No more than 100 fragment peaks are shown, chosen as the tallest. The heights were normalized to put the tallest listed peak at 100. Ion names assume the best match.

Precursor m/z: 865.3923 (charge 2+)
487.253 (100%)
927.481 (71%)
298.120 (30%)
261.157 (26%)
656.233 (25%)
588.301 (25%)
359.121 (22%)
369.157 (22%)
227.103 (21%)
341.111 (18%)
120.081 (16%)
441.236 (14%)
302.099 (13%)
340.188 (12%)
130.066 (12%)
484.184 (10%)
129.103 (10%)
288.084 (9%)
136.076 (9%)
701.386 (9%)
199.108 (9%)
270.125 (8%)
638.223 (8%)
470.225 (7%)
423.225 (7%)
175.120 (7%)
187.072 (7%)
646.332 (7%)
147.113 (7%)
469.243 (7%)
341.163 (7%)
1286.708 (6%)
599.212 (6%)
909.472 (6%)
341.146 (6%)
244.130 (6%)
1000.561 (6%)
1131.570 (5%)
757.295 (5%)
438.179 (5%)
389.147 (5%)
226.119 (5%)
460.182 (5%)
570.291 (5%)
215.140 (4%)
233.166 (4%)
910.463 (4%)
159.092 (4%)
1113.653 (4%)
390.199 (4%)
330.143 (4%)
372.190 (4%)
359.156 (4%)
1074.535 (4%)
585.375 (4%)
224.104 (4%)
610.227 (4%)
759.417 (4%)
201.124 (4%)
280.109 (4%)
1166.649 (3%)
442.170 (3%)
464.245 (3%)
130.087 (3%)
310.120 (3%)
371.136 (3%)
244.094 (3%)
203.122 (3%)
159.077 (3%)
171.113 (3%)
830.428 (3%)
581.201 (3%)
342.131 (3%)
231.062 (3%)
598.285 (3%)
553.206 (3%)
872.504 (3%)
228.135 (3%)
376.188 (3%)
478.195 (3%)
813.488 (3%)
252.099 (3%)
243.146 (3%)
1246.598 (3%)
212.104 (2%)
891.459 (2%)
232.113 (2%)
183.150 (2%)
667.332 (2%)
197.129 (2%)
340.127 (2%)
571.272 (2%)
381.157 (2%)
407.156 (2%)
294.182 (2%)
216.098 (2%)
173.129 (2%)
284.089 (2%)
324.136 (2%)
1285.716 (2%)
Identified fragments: y1 at 147.113, y2 at 261.157, y3 at 390.199, y4 at 487.253, y5 at 588.301, y6 at 701.386, y7 at 830.428, y8 at 927.481, y8 2+ at 464.245, y10 at 1131.570, y11 at 1246.598, b2 at 298.120, b3 at 369.157, b4 at 484.184, b5 at 599.212, b6 at 656.233, y1-H2O at 129.103, y1-NH3 at 130.087, y2-H2O at 243.146, y2-NH3 at 244.130, y3-H2O at 372.190, y4-H2O at 469.243, y4-NH3 at 470.225, y5-H2O at 570.291, y5-NH3 at 571.272, y8-H2O at 909.472, y8-NH3 at 910.463, b2-H2O at 280.109, b5-H2O at 581.201, b6-H2O at 638.223, a2 at 270.125, a3 at 341.163, int(AD-CO) at 159.077, int(TP-CO) at 171.113, int(AD) at 187.072, int(LT-H2O) at 197.129, int(TP) at 199.108, int(LT) at 215.140, int(EN-CO) at 216.098, int(PE) at 227.103, int(DD) at 231.062, int(EN) at 244.094, int(DDG) at 288.084, int(ADD) at 302.099, int(PEL) at 340.188, int(PEN) at 341.146, int(ADDG) at 359.121, int(PELT) at 441.236, int(PELTPE) at 667.332, imm. F at 120.081, imm. W at 159.092
Best hit: [-17.0265]-QWADDGFPELTPENK (99%)
Formula: C78H108N18O27; Theoretical neutral mass: 1728.7631 Da; Share of listed intensity explained: 74%; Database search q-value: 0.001; Observed mass: 1728.770 Da

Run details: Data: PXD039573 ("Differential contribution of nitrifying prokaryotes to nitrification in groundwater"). The study asks how complete ammonia oxidizers (comammox Nitrospira), ammonia-oxidizing bacteria and archaea contribute to nitrification in oligotrophic carbonate-rock groundwater with different ammonium and oxygen levels. Metaproteomics of filtered groundwater biomass from four wells (oxic and oxygen-deficient aquifers) was used to confirm in situ expression of nitrification proteins, alongside qPCR, amplicon, metagenomic and 15N-incubation data. Experimental condition: material: groundwater filter biomass (0.2 µm); setting: karstic carbonate rock aquifer groundwater; extract: phenol-chloroform protein extract, in-gel tryptic digest. The proteins underwent trypsin digestion. Fragmentation: HCD; instrument: Q Exactive HF.